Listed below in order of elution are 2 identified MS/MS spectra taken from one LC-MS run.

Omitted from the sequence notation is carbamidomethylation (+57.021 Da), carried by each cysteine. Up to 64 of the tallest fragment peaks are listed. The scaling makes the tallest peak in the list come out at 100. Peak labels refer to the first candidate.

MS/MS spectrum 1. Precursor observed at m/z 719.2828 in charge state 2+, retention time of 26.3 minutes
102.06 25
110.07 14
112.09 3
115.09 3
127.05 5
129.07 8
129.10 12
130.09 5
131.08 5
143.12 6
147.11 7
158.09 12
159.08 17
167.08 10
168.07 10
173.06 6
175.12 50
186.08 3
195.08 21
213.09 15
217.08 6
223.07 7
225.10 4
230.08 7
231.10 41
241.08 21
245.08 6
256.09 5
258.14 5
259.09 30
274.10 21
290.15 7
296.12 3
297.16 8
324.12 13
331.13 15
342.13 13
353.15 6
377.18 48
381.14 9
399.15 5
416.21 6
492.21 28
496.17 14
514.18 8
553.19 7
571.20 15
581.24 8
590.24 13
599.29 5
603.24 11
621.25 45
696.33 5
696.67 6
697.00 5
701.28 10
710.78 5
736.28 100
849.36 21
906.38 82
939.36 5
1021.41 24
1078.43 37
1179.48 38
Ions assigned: 102.06 -> a1; 112.09 -> imm R-NH3; 131.08 -> int. TG-CO; 158.09 -> y1-NH3; 159.08 -> int. TG; 173.06 -> int. GD; 175.12 -> y1; 217.08 -> int. DE-CO; 230.08 -> int. GDG; 231.10 -> a2; 241.08 -> b2-H2O; 245.08 -> int. DE; 256.09 -> int. TGD-H2O; 259.09 -> b2; 274.10 -> int. TGD; 290.15 -> y2; 331.13 -> int. TGDG; 342.13 -> b3-H2O; 377.18 -> y3; 399.15 -> b4-H2O; 492.21 -> y4; 514.18 -> b5-H2O; 571.20 -> b6-H2O; 581.24 -> y11-H2O²⁺; 590.24 -> y11²⁺; 603.24 -> y5-H2O; 621.25 -> y5; 710.78 -> precursor-NH3²⁺; 736.28 -> y6; 849.36 -> y7; 906.38 -> y8; 1021.41 -> y9; 1078.43 -> y10; 1179.48 -> y11
Possible sequences:
* EETGDGLDEDSDR 0.99

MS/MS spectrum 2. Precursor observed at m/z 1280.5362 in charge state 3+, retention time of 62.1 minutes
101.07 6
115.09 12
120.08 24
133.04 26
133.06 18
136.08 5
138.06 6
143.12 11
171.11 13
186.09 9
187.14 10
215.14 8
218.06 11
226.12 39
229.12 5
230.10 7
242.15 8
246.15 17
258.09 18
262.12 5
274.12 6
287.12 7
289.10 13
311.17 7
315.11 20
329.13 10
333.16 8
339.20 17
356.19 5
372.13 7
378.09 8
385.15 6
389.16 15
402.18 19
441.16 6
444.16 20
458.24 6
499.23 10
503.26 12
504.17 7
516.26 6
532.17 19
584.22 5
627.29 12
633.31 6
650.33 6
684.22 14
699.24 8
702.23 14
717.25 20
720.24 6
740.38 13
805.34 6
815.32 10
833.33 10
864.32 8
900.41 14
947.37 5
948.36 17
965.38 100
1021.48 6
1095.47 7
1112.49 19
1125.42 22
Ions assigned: 101.07 -> imm Q; 120.08 -> imm F; 133.04 -> imm C(cam); 133.06 -> y1; 143.12 -> a2; 171.11 -> b2; 229.12 -> y2-NH3; 242.15 -> b3; 246.15 -> y2; 315.11 -> int. CPG; 329.13 -> int. CAP; 333.16 -> int. ANF; 339.20 -> int. PQL; 356.19 -> b4; 372.13 -> int. PGCG; 378.09 -> int. CGC; 402.18 -> int. QLC; 444.16 -> int. PCAD; 499.23 -> int. PQLC; 503.26 -> b5; 532.17 -> int. PGCGC; 627.29 -> int. PQLCQ; 633.31 -> b6-NH3; 650.33 -> b6; 740.38 -> int. PQLCQL; 947.37 -> y9-H2O; 948.36 -> y9-NH3; 965.38 -> y9; 1112.49 -> b11; 1125.42 -> y10
Possible sequences:
* AVANFFSGSCAPCADGTDFPQLCQLCPGCGCSTLN 0.90

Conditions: Sample from Homo sapiens. The study characterizes chondroitin sulfate linkage and heavy-chain cross-linkage region glycopeptides of the inter-alpha-trypsin inhibitor complex (bikunin) from human plasma, urine and cerebrospinal fluid. Tryptic glycopeptides were enriched by strong anion exchange with stepwise NaCl elution, partially depolymerized with chondroitinase ABC, and analyzed by LC-MS/MS under varying HCD conditions, including sodium adduct analysis and beta elimination. Fragmented by HCD.